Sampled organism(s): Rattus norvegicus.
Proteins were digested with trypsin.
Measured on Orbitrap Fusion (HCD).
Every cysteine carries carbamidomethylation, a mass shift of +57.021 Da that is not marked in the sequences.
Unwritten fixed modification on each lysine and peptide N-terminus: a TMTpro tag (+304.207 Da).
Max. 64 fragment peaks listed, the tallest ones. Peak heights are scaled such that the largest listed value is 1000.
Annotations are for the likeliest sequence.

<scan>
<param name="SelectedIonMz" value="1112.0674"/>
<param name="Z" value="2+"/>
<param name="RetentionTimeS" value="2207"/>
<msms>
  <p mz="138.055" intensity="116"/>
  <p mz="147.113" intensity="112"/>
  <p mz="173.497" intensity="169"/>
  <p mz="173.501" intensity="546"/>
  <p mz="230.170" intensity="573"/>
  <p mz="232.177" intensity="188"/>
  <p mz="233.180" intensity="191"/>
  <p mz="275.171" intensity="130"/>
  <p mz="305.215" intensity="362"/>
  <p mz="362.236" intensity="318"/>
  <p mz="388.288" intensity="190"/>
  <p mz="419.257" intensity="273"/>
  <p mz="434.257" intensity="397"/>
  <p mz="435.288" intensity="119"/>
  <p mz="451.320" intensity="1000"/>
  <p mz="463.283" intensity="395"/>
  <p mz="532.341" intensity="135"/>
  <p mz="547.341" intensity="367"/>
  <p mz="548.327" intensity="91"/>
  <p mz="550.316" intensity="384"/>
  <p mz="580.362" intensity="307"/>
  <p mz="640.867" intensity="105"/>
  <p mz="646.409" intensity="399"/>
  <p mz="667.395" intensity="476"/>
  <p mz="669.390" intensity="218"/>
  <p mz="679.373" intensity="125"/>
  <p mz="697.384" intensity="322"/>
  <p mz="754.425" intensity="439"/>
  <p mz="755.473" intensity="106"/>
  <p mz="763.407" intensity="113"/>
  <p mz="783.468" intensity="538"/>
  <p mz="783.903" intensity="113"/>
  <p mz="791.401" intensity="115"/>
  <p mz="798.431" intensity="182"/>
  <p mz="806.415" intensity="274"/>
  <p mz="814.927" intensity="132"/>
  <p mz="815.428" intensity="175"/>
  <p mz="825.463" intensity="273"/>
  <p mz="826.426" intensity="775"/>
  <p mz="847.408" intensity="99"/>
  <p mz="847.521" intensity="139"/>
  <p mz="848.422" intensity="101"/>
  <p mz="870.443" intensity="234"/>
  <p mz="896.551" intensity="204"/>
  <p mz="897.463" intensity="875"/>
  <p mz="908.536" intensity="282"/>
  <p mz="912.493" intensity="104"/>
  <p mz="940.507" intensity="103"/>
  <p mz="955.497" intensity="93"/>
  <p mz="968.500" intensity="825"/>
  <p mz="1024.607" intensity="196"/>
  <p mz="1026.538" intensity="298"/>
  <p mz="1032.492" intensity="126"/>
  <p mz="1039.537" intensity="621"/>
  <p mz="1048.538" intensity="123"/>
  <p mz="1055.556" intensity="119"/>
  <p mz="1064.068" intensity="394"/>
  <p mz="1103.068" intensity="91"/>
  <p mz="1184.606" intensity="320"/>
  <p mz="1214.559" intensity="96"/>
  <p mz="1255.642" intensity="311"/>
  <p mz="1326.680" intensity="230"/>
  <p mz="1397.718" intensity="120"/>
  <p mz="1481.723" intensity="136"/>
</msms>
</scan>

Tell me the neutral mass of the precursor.
From (m/z − 1.00728) × 2 we get 2222.120 Da.

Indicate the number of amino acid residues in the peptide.
18 residues long.

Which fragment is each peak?
- 451.320: y1+
- 580.362: y2+
- 667.395: y3+
- 754.425: y4+
- 825.463: y5+
- 912.493: y6+
- 1026.538: y8+
- 1184.606: y10+
- 1255.642: y11+
- 1326.680: y12+
- 1397.718: y13+
- 362.236: b1+
- 463.283: b2+
- 550.316: b3+
- 697.384: b4+
- 826.426: b5+
- 897.463: b6+
- 968.500: b7+
- 1039.537: b8+
- 679.373: b4-H2O+
- 435.288: a2+
- 669.390: a4+
- 798.431: a5+
- 940.507: a7+
- 1103.068: p-H2O++
- 305.215: tag ion

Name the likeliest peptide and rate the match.
GTSFEAAAASGGSASSEK
Confidence: secure

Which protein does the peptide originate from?
Electron transfer flavoprotein subunit alpha, mitochondrial (Etfa, P13803), residues 170 to 187.